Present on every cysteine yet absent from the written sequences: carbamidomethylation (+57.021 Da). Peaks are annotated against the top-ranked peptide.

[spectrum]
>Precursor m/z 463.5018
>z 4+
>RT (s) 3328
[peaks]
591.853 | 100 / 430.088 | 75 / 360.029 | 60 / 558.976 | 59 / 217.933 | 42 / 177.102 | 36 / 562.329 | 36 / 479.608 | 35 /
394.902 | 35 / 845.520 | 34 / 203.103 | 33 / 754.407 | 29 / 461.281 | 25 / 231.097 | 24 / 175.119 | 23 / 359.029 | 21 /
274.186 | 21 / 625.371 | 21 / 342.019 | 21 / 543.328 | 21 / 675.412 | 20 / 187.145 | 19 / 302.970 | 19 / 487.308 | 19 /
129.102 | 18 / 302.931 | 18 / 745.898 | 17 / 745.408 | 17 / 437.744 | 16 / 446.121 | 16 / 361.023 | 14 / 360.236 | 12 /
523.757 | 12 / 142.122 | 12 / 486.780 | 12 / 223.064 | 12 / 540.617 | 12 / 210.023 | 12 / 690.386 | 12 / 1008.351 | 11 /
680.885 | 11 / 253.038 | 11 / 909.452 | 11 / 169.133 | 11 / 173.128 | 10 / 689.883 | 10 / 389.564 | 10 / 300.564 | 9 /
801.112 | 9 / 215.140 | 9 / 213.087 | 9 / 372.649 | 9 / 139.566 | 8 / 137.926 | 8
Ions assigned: y1 = 175.119, y3 = 360.236, y4 = 461.281, y5 = 562.329, y6 = 675.412, y8 = 845.520, y9++ = 487.308, y11++ = 625.371, y12++ = 689.883, y13++ = 754.407, b2 = 215.140, y10-NH3++ = 543.328, y12-H2O++ = 680.885, y13-H2O++ = 745.408, y13-NH3++ = 745.898, a2 = 187.145, y12++ isotope = 690.386
Ranking:
* ITEEEFEKGLLTTGKR (firm)
Chemical formula: C81H135N21O28
Error: -0.2 ppm
Matched intensity: 28%
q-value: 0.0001
Protein match: ATP-dependent RNA helicase DDX55 (DDX55, Q8NHQ9)
Protein positions: 569-584
Measured neutral mass: 1849.978 Da
Order taken from the database: I1-T2, F6-E7, G9-L10, G14-K15

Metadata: Species sampled: Homo sapiens. Affinity purification–mass spectrometry to identify interaction partners of the histone acetyltransferase KAT6A. FLAG-HA-tagged wild-type KAT6A, a winged helix WH1 KQ-AA DNA-binding mutant and a FLAG-HA-GFP control were stably expressed in HEK293 cells and immunoprecipitated, in biological triplicates. Sample details: strain: HEK293; material: cells; extract: FLAG immunoprecipitation. Protease used: trypsin. Data were collected with HCD fragmentation on Q Exactive HF.